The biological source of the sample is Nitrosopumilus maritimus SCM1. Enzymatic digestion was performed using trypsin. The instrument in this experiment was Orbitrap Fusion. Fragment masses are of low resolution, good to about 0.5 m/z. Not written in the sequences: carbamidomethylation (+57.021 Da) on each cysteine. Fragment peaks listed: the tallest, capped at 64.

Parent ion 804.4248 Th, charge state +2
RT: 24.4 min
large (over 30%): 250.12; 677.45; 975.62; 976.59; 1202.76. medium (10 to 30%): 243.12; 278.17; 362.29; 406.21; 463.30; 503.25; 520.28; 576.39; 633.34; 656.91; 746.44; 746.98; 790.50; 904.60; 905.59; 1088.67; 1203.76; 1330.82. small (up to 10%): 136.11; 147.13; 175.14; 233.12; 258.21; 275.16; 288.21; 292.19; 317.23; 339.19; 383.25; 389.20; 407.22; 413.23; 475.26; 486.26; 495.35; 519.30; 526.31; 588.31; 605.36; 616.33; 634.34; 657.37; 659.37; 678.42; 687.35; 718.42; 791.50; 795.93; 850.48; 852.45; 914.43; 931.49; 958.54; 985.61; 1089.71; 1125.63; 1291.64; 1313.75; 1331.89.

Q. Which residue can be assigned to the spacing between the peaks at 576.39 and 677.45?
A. The residue mass of threonine (T) is 101.05, which matches the gap of 101.06.

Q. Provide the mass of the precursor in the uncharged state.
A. 1606.835 Da, i.e. (m/z − 1.00728) × 2.

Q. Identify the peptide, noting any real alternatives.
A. NYQNIANITITSQK - 0.99

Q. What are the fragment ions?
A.
975.62	y9+
1202.76	y11+
250.12	a2+
677.45	y6+
976.59	y9+ M+1
406.21	b3+
904.60	y8+
463.30	y4+
1203.76	y11+ M+1
1088.67	y10+
520.28	b4+
576.39	y5+
633.34	b5+
1330.82	y12+
278.17	b2+
362.29	y3+
790.50	y7+
656.91	y12-H2O++
905.59	y8+ M+1
503.25	b4-NH3+
1089.71	y10+ M+1
389.20	b3-NH3+
1313.75	y12-NH3+
136.11	imm. Y
687.35	b6-NH3+
616.33	b5-NH3+
1331.89	y12+ M+1
147.13	y1+
958.54	y9-NH3+
258.21	y2-NH3+
678.42	y6+ M+1
931.49	b8+
275.16	y2+
791.50	y7+ M+1
914.43	b8-NH3+
659.37	y6-H2O+
605.36	a5+
634.34	b5+ M+1
407.22	b3+ M+1

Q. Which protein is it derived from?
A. Oxidoreductase domain protein (Nmar_0136, A9A1R5), residues 269 to 282.

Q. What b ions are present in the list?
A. b2, b3, b4, b5 and b8.